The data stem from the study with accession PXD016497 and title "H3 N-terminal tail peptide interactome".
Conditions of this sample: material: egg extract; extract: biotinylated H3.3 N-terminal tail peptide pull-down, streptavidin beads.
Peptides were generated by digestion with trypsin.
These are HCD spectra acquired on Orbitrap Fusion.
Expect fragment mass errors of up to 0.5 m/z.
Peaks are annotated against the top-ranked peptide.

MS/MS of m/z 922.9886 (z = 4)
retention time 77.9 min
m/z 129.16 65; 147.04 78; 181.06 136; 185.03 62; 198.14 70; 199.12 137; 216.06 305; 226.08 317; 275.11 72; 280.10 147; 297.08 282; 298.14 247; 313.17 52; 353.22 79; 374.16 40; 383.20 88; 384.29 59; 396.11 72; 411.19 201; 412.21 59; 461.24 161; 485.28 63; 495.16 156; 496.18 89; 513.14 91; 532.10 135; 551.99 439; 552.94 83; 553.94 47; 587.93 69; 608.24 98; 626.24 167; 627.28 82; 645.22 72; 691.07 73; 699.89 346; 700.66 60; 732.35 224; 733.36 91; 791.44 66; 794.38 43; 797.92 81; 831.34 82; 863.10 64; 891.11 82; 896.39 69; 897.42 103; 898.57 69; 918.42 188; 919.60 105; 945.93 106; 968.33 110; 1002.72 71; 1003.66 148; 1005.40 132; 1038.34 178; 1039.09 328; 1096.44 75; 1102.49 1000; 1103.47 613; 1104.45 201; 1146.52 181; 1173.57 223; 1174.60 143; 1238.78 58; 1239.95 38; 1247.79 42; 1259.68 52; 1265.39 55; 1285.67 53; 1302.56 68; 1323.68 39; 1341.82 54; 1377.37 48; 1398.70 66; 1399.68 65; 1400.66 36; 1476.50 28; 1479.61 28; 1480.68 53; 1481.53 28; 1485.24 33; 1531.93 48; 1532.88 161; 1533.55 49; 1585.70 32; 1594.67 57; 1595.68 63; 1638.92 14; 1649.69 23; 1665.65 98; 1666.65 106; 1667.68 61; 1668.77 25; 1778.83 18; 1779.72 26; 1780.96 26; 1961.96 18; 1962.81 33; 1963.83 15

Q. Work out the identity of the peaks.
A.
| m/z | ion |
|---|---|
| 1102.49 | y11 |
| 1103.47 | y11 M+1 |
| 551.99 | y11++ |
| 699.89 | y14++ |
| 216.06 | b2 |
| 732.35 | y7 |
| 1173.57 | y12 |
| 918.42 | y9 |
| 1146.52 | b22++ |
| 626.24 | b6 |
| 461.24 | y4 |
| 495.16 | b5-H2O |
| 1003.66 | b19++ |
| 1174.60 | y12 M+1 |
| 532.10 | y5 |
| 1005.40 | y10 |
| 968.33 | b18++ |
| 919.60 | y9 M+1 |
| 608.24 | b6-H2O |
| 513.14 | b5 |
| 733.36 | y7 M+1 |
| 831.34 | y8 |
| 147.04 | y1 |
| 1096.44 | b11 |
| 396.11 | b4-H2O |
| 275.11 | y2 |
| 645.22 | y6 |
| 1398.70 | y14 |
| 1399.68 | y14 M+1 |
| 1238.78 | y24-H2O++ |
| 313.17 | b3 |
| 1247.79 | y24++ |
| 374.16 | y3 |
| 1323.68 | b13 |

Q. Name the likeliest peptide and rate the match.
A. SQPTVLPSQASVQPNRPFAVDAPQAPSSVSIASVQK [0.99]

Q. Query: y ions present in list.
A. y1, y2, y3, y4, y5, y6, y7, y8, y9, y10, y11, y12, y14 and y24.

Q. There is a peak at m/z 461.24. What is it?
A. m/z 461.24: y4, the last 4 residues (SVQK), charge 1+.

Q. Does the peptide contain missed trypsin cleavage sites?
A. No.